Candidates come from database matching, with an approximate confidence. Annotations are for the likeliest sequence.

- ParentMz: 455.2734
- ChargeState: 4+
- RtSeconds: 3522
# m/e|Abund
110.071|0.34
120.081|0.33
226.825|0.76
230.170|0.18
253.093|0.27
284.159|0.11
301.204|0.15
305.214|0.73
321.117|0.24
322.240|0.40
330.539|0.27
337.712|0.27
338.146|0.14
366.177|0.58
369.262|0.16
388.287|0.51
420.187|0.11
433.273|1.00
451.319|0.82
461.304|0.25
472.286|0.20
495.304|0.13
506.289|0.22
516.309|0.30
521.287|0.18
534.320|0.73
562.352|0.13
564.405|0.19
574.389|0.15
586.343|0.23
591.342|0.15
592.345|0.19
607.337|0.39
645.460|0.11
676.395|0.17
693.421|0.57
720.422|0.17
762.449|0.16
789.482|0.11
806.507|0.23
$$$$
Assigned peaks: immonium H at 110.071, internal DH at 253.093, cleaved tag at 305.214, internal IDH at 366.177, b1 at 433.273, y1 at 451.319, y5^2+ at 472.286, b2-H2O at 516.309, y6-NH3^2+ at 521.287, b2 at 534.320, y2-NH3 at 562.352, y7^2+ at 586.343, y3-NH3 at 676.395, y3 at 693.421, y4-NH3 at 789.482, y4 at 806.507
Interpretation: (+304.21)-QTLIDHLNQK(+304.21) (confidence 99%)
Theoretical neutral mass: 1817.0656 Da; Mass error: -0.6 ppm; Explained intensity: 53%; Stretches of unproven order: I4-D5, N8-Q9

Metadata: Proteins were digested with trypsin. The mass spectrometer was Orbitrap Fusion Lumos.